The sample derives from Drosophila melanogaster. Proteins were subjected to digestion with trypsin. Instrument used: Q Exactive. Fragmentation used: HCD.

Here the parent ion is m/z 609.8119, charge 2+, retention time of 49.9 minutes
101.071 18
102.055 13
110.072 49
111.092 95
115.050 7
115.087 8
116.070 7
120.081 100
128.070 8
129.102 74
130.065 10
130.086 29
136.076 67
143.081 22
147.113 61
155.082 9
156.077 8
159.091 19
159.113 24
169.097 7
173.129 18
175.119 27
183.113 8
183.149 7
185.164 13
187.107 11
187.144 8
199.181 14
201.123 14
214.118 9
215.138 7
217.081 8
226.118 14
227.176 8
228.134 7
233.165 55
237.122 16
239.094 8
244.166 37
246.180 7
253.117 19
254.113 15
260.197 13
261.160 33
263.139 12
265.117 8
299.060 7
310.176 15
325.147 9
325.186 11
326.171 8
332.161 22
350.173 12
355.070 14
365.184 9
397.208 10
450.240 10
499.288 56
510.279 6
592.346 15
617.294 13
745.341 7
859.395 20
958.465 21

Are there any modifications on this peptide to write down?
Nope.

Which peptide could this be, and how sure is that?
FLVNQGYSYK - 99%

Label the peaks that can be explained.
101.071 imm. Q, 120.081 imm. F, 129.102 y1-H2O, 130.086 y1-NH3, 136.076 imm. Y, 147.113 y1, 233.165 a2, 261.160 b2, 310.176 y2, 397.208 y3, 617.294 y5, 859.395 y7, 958.465 y8

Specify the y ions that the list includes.
y1, y2, y3, y5, y7 and y8.